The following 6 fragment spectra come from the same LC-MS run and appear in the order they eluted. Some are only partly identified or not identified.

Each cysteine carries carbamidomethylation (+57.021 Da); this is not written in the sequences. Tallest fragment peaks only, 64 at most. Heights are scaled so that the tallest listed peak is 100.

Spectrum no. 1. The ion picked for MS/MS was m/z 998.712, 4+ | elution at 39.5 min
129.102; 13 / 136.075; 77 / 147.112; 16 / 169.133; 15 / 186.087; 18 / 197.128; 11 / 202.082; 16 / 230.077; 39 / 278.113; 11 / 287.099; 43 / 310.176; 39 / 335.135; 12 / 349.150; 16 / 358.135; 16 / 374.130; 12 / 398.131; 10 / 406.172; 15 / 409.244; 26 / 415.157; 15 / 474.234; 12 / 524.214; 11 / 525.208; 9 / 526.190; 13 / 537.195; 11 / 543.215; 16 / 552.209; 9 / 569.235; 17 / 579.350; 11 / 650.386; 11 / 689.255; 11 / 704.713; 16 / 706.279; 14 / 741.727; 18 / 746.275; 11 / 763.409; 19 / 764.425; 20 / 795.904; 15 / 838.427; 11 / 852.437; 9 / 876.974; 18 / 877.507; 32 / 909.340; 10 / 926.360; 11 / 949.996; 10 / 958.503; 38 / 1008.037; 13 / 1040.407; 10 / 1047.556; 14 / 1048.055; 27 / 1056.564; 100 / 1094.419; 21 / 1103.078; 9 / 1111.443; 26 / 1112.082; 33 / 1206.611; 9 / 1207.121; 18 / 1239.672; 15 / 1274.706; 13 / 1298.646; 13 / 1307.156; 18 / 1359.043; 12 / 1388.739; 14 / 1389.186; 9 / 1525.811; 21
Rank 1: not identified

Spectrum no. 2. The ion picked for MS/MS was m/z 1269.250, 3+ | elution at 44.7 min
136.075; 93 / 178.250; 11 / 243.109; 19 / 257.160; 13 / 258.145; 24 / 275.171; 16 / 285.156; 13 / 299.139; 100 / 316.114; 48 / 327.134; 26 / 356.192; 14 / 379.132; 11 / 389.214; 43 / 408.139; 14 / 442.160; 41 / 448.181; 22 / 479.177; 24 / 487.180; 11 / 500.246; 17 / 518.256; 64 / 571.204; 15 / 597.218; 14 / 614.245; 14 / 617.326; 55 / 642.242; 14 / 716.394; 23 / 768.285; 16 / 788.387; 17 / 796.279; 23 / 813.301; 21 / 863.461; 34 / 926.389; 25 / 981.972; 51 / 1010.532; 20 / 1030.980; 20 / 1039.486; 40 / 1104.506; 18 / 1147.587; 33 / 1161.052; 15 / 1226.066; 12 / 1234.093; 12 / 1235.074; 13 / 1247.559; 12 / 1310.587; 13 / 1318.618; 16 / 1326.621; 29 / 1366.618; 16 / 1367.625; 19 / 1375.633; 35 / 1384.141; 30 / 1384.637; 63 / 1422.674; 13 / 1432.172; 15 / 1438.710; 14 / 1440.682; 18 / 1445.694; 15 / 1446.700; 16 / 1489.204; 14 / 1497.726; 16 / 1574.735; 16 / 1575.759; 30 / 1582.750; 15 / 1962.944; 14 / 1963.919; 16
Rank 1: YYDEAGNLINGQFIEN(+0.98)GKSDHYQHFFVVENQK picked at isotope +1 0.90
Intensity explained: 66%
Fragment ions:
136.075; 93 [imm. Y] / 178.250; 11 [?] / 243.109; 19 [internal NQ] / 257.160; 13 [y2-H2O] / 258.145; 24 [y2-NH3] / 275.171; 16 [y2] / 285.156; 13 [internal GNL] / 299.139; 100 [a2] / 316.114; 48 [internal DEA] / 327.134; 26 [b2] / 356.192; 14 [internal AGNL] / 379.132; 11 [?] / 389.214; 43 [y3] / 408.139; 14 [internal YDE] / 442.160; 41 [b3] / 448.181; 22 [?] / 479.177; 24 [internal YDEA] / 487.180; 11 [?] / 500.246; 17 [y4-H2O] / 518.256; 64 [y4] / 571.204; 15 [b4] / 597.218; 14 [?] / 614.245; 14 [a5] / 617.326; 55 [y5] / 642.242; 14 [b5] / 716.394; 23 [y6] / 768.285; 16 [?] / 788.387; 17 [y12++] / 796.279; 23 [b7-NH3] / 813.301; 21 [b7] / 863.461; 34 [y7] / 926.389; 25 [b8] / 981.972; 51 [y16++] / 1010.532; 20 [y8] / 1030.980; 20 [y17-NH3++] / 1039.486; 40 [?] / 1104.506; 18 [?] / 1147.587; 33 [y9] / 1161.052; 15 [?] / 1226.066; 12 [?] / 1234.093; 12 [y20++] / 1235.074; 13 [?] / 1247.559; 12 [?] / 1310.587; 13 [?] / 1318.618; 16 [?] / 1326.621; 29 [y22++] / 1366.618; 16 [?] / 1367.625; 19 [?] / 1375.633; 35 [?] / 1384.141; 30 [?] / 1384.637; 63 [?] / 1422.674; 13 [?] / 1432.172; 15 [?] / 1438.710; 14 [y11] / 1440.682; 18 [?] / 1445.694; 15 [?] / 1446.700; 16 [?] / 1489.204; 14 [?] / 1497.726; 16 [?] / 1574.735; 16 [?] / 1575.759; 30 [y12] / 1582.750; 15 [?] / 1962.944; 14 [y16] / 1963.919; 16 [?]

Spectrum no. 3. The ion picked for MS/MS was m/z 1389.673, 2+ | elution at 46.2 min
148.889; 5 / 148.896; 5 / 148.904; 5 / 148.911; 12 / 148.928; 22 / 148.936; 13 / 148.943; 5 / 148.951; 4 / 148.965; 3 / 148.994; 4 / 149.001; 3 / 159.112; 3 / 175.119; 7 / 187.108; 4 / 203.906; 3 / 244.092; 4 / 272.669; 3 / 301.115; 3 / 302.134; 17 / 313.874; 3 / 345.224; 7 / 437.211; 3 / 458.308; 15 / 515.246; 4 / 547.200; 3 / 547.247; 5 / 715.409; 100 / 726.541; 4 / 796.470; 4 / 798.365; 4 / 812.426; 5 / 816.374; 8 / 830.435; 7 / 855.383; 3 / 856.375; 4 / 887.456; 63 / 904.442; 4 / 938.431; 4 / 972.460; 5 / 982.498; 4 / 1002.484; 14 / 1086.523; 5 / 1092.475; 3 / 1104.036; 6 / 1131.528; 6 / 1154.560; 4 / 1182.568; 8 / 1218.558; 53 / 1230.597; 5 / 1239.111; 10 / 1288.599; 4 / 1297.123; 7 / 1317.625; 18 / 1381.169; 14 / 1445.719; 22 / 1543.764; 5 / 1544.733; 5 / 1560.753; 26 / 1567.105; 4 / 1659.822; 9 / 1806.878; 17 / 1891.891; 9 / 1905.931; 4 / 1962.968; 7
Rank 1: SVDLGTNEGVFVDKVSEDGN(+0.98)GAEIGLR 0.99
Intensity explained: 74%
Fragment ions:
148.889; 5 [?] / 148.896; 5 [?] / 148.904; 5 [?] / 148.911; 12 [?] / 148.928; 22 [?] / 148.936; 13 [?] / 148.943; 5 [?] / 148.951; 4 [?] / 148.965; 3 [?] / 148.994; 4 [?] / 149.001; 3 [?] / 159.112; 3 [a2] / 175.119; 7 [y1] / 187.108; 4 [b2] / 203.906; 3 [?] / 244.092; 4 [internal NE] / 272.669; 3 [?] / 301.115; 3 [internal NEG] / 302.134; 17 [b3] / 313.874; 3 [?] / 345.224; 7 [y3] / 437.211; 3 [?] / 458.308; 15 [y4] / 515.246; 4 [?] / 547.200; 3 [?] / 547.247; 5 [?] / 715.409; 100 [y7] / 726.541; 4 [?] / 796.470; 4 [?] / 798.365; 4 [b8-H2O] / 812.426; 5 [y8-H2O] / 816.374; 8 [b8] / 830.435; 7 [y8] / 855.383; 3 [b9-H2O] / 856.375; 4 [b9-NH3] / 887.456; 63 [y9] / 904.442; 4 [?] / 938.431; 4 [?] / 972.460; 5 [b10] / 982.498; 4 [?] / 1002.484; 14 [y10] / 1086.523; 5 [?] / 1092.475; 3 [?] / 1104.036; 6 [?] / 1131.528; 6 [y11] / 1154.560; 4 [?] / 1182.568; 8 [y23++] / 1218.558; 53 [y12] / 1230.597; 5 [y24-NH3++] / 1239.111; 10 [y24++] / 1288.599; 4 [?] / 1297.123; 7 [?] / 1317.625; 18 [y13] / 1381.169; 14 [precursor-NH3++] / 1445.719; 22 [y14] / 1543.764; 5 [b15-NH3] / 1544.733; 5 [?] / 1560.753; 26 [y15] / 1567.105; 4 [?] / 1659.822; 9 [y16] / 1806.878; 17 [y17] / 1891.891; 9 [b18] / 1905.931; 4 [?] / 1962.968; 7 [y19]

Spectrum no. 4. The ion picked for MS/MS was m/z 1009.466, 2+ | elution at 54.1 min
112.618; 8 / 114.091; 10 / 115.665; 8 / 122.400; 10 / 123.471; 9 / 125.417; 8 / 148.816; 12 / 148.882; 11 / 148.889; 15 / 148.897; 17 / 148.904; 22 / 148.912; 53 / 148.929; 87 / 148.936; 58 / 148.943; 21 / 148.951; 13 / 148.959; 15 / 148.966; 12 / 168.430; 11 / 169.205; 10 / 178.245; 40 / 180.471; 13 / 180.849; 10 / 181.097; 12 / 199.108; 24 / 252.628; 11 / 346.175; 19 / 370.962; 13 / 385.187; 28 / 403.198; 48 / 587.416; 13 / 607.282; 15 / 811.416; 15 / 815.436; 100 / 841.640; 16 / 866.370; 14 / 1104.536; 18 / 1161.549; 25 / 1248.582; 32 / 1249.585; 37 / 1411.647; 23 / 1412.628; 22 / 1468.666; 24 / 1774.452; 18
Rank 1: (+42.01)-VGFGFGYSGSSDPLGNASTR 0.40
Fragment ions:
112.618; 8 [?] / 114.091; 10 [a1] / 115.665; 8 [?] / 122.400; 10 [?] / 123.471; 9 [?] / 125.417; 8 [?] / 148.816; 12 [?] / 148.882; 11 [?] / 148.889; 15 [?] / 148.897; 17 [?] / 148.904; 22 [?] / 148.912; 53 [?] / 148.929; 87 [?] / 148.936; 58 [?] / 148.943; 21 [?] / 148.951; 13 [?] / 148.959; 15 [?] / 148.966; 12 [?] / 168.430; 11 [?] / 169.205; 10 [?] / 178.245; 40 [?] / 180.471; 13 [?] / 180.849; 10 [?] / 181.097; 12 [b2-H2O] / 199.108; 24 [b2] / 252.628; 11 [?] / 346.175; 19 [b3] / 370.962; 13 [?] / 385.187; 28 [b4-H2O] / 403.198; 48 [b4] / 587.416; 13 [?] / 607.282; 15 [b6] / 811.416; 15 [?] / 815.436; 100 [y8] / 841.640; 16 [?] / 866.370; 14 [?] / 1104.536; 18 [y11] / 1161.549; 25 [y12] / 1248.582; 32 [y13] / 1249.585; 37 [y13 isotope] / 1411.647; 23 [y14] / 1412.628; 22 [?] / 1468.666; 24 [y15] / 1774.452; 18 [?]

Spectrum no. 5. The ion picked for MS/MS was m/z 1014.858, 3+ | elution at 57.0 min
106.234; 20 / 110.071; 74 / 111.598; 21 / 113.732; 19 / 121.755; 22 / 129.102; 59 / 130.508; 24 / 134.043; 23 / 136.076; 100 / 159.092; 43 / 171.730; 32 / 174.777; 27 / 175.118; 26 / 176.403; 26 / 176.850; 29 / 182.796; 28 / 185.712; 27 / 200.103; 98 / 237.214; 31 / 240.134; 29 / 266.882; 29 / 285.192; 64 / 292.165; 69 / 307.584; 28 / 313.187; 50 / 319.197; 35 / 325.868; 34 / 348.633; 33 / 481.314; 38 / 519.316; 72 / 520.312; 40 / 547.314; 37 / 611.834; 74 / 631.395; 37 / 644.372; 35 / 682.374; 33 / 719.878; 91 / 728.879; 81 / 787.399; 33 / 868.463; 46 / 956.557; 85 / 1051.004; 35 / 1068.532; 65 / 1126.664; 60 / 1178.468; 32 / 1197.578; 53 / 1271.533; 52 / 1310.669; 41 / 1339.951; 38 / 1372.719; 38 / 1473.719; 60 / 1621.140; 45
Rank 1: GAAIYKPAALHEFSLYLEGE(+14.02)WYSLTAK 0.85
Intensity explained: 58%
Fragment ions:
106.234; 20 [?] / 110.071; 74 [imm. H] / 111.598; 21 [?] / 113.732; 19 [?] / 121.755; 22 [?] / 129.102; 59 [y1-H2O] / 130.508; 24 [?] / 134.043; 23 [?] / 136.076; 100 [imm. Y] / 159.092; 43 [imm. W] / 171.730; 32 [?] / 174.777; 27 [?] / 175.118; 26 [?] / 176.403; 26 [?] / 176.850; 29 [?] / 182.796; 28 [?] / 185.712; 27 [?] / 200.103; 98 [b3] / 237.214; 31 [?] / 240.134; 29 [internal PAA] / 266.882; 29 [?] / 285.192; 64 [a4] / 292.165; 69 [internal YK] / 307.584; 28 [?] / 313.187; 50 [b4] / 319.197; 35 [y3] / 325.868; 34 [?] / 348.633; 33 [?] / 481.314; 38 [?] / 519.316; 72 [y5] / 520.312; 40 [?] / 547.314; 37 [b11++] / 611.834; 74 [b12++] / 631.395; 37 [?] / 644.372; 35 [?] / 682.374; 33 [y6] / 719.878; 91 [b14-H2O++] / 728.879; 81 [b14++] / 787.399; 33 [?] / 868.463; 46 [y7] / 956.557; 85 [b10] / 1051.004; 35 [?] / 1068.532; 65 [y9] / 1126.664; 60 [?] / 1178.468; 32 [?] / 1197.578; 53 [y10] / 1271.533; 52 [?] / 1310.669; 41 [y11] / 1339.951; 38 [?] / 1372.719; 38 [?] / 1473.719; 60 [y12] / 1621.140; 45 [?]

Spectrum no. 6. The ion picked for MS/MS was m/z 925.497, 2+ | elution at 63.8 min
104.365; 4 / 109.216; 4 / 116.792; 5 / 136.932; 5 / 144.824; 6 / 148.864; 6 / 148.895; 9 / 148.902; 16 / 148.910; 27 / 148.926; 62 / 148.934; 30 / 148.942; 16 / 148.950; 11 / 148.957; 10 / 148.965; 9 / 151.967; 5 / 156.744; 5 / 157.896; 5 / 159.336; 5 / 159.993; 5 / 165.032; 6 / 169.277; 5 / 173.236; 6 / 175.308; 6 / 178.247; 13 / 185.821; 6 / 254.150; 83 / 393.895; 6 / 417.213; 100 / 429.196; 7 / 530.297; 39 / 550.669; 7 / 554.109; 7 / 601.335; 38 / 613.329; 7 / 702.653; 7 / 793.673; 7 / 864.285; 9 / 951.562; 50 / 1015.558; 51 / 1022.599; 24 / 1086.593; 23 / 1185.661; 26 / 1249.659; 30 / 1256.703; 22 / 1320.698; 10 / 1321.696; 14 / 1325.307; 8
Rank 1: (+26.02)-INYLAYAPEIAAVM(+15.99)LR 0.40
Fragment ions:
104.365; 4 [?] / 109.216; 4 [?] / 116.792; 5 [?] / 136.932; 5 [?] / 144.824; 6 [?] / 148.864; 6 [?] / 148.895; 9 [?] / 148.902; 16 [?] / 148.910; 27 [?] / 148.926; 62 [?] / 148.934; 30 [?] / 148.942; 16 [?] / 148.950; 11 [?] / 148.957; 10 [?] / 148.965; 9 [?] / 151.967; 5 [?] / 156.744; 5 [?] / 157.896; 5 [?] / 159.336; 5 [?] / 159.993; 5 [?] / 165.032; 6 [?] / 169.277; 5 [?] / 173.236; 6 [?] / 175.308; 6 [?] / 178.247; 13 [?] / 185.821; 6 [?] / 254.150; 83 [b2] / 393.895; 6 [?] / 417.213; 100 [b3] / 429.196; 7 [?] / 530.297; 39 [b4] / 550.669; 7 [?] / 554.109; 7 [?] / 601.335; 38 [b5] / 613.329; 7 [?] / 702.653; 7 [?] / 793.673; 7 [?] / 864.285; 9 [?] / 951.562; 50 [y9-CH4SO] / 1015.558; 51 [y9] / 1022.599; 24 [y10-CH4SO] / 1086.593; 23 [y10] / 1185.661; 26 [y11-CH4SO] / 1249.659; 30 [y11] / 1256.703; 22 [y12-CH4SO] / 1320.698; 10 [y12] / 1321.696; 14 [y12 isotope] / 1325.307; 8 [?]

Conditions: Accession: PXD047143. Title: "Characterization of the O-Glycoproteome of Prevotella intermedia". Sample source (organism): Prevotella intermedia ATCC 25611 = DSM 20706. Sample conditions: strain: ATCC 25611. The peptides come from proteins digested with trypsin. Instrument: Orbitrap Fusion Lumos.